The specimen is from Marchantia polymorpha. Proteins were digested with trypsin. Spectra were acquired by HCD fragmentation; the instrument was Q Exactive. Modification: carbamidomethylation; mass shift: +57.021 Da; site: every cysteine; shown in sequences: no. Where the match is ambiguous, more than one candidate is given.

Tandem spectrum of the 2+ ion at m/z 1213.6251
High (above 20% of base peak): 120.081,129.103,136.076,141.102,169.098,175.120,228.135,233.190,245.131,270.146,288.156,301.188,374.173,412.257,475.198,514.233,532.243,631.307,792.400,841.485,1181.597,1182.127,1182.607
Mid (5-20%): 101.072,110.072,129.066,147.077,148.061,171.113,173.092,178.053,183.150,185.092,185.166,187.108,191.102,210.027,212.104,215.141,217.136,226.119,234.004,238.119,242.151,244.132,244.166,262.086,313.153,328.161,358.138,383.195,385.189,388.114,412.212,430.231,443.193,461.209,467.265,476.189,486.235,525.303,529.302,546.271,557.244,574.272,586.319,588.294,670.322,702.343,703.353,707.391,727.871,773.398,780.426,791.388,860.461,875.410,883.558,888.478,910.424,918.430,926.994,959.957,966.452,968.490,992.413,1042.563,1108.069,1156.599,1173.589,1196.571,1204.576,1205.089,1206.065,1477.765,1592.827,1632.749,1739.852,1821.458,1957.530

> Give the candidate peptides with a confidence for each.
1) VNNM[Oxidation]VLFDQSTYDKLLVEGPK 90%

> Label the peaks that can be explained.
244.166 [y2], 301.188 [y3], 430.231 [y4], 529.302 [y5], 883.558 [y8], 1477.765 [y13], 1592.827 [y14], 1739.852 [y15], 926.994 [y16++], 328.161 [b3], 475.198 [b4], 574.272 [b5], 129.103 [y1-H2O], 412.212 [y4-H2O], 557.244 [b5-NH3], 670.322 [b6-NH3], 546.271 [a5], 1205.089 [precursor-NH3++], 101.072 [imm. Q], 120.081 [imm. F], 136.076 [imm. Y]

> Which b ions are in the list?
b3, b4 and b5.